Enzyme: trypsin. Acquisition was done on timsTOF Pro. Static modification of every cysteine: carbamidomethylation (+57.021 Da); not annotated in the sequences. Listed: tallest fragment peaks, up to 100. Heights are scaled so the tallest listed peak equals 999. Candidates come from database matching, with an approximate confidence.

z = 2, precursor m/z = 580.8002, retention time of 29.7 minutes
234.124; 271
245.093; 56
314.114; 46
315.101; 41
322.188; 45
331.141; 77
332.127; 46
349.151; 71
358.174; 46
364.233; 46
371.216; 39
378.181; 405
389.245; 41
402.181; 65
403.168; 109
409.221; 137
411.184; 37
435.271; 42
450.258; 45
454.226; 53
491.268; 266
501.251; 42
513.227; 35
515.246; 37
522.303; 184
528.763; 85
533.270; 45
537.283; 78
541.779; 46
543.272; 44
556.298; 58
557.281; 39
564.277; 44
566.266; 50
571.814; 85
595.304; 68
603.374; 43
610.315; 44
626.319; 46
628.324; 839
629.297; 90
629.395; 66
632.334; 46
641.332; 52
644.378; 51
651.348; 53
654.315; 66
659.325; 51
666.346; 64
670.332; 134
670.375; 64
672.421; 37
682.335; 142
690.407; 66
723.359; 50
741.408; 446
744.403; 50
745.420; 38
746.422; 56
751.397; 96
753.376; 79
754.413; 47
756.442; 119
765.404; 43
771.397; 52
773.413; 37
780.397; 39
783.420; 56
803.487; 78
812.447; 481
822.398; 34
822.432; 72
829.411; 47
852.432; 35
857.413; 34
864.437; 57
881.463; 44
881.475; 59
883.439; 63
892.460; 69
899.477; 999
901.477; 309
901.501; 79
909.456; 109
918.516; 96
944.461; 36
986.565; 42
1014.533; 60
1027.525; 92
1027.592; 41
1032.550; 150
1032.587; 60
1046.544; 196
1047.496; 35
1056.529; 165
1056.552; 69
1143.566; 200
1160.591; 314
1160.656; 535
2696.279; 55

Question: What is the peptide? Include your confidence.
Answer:
- NFSALHICAK (0.99)

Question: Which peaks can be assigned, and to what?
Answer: a2 234.124; b2-NH3 245.093; ALH internal 322.188; b3-H2O 331.141; b3-NH3 332.127; b3 349.151; LHI internal 364.233; y3 378.181; b4-H2O 402.181; SALH internal 409.221; HIC internal 411.184; ALHI internal 435.271; y4 491.268; b5 533.270; y5 628.324; b6 670.332; y6 741.408; b7-H2O 765.404; b7 783.420; y7 812.447; y8-H2O 881.463; y8 899.477; y9 1046.544; p 1160.591

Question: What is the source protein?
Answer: Ankyrin (EDS130_LOCUS17704, A0A814KWN2, Adineta ricciae), residues 549 to 558; the same sequence is also encoded elsewhere (other genes: 1).

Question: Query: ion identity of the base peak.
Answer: The m/z 899.477 peak is y8, meaning the last 8 residues (SALHICAK), charge 1+.

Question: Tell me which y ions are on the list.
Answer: y3, y4, y5, y6, y7, y8 and y9.

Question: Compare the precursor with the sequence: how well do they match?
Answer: Against the calculated m/z of 580.7977, the error is +4.3 ppm.